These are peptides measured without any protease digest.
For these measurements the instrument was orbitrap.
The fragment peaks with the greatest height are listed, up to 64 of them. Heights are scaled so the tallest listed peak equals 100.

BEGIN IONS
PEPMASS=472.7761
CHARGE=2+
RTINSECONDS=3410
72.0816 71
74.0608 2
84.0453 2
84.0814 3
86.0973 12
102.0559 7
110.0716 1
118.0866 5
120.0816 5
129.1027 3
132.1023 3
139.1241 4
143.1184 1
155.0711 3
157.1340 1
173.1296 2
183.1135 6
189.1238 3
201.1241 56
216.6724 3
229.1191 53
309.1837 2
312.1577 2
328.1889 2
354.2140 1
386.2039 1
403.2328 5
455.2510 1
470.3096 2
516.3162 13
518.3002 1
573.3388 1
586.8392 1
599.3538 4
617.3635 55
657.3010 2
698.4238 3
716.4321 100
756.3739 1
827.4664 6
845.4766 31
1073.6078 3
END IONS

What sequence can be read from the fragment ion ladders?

The precursor has m/z 472.7761 and charge 2+, which gives a neutral mass of 943.538 Da.

y series, C-terminal residue first, counted from water plus a proton (19.018):
y1 118.0866: +99.0688 = V
y3 403.2328: +285.1462 = a mass that would fit E + R, or V + W
y4 516.3162: +113.0834 = L/I
y5 617.3635: +101.0473 = T
y6 716.4321: +99.0686 = V
y7 845.4766: +129.0445 = E
From the last y ion to the intact peptide (MH+): 99.07 = V

b-ion series, N-terminus onward, starting at 1.007 (a proton):
b2 229.1191: +228.1118 = a mass that would fit D + L/I, or E + V, or M + P
b3 328.1889: +99.0698 = V
b(n) 698.4238: +370.2349 = unidentified residues
b(n) 827.4664: +129.0426 = E
(MH+ - H2O) less the final b ion: 99.07 = V

The complement of y 403.2328 lies 156.10 from b 698.4238: R

Spectrum assigned to VEVTLREV (calc. 943.534 Da). Caveat: nothing in these steps tells L from I.

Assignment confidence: 99%
Peaks accounted for:
Imm-V: 72.0816
Imm-T: 74.0608
Imm-E-H2O: 84.0453
Imm-L/I: 86.0973
Imm-E: 102.0559
y1: 118.0866
a2: 201.1241
b2: 229.1191
y5(2+): 309.1837
b3: 328.1889
y3-NH3: 386.2039
y3: 403.2328
VTLR internal: 470.3096
y4: 516.3162
y5-H2O: 599.3538
y5: 617.3635
b6: 698.4238
y6: 716.4321
b7: 827.4664
y7: 845.4766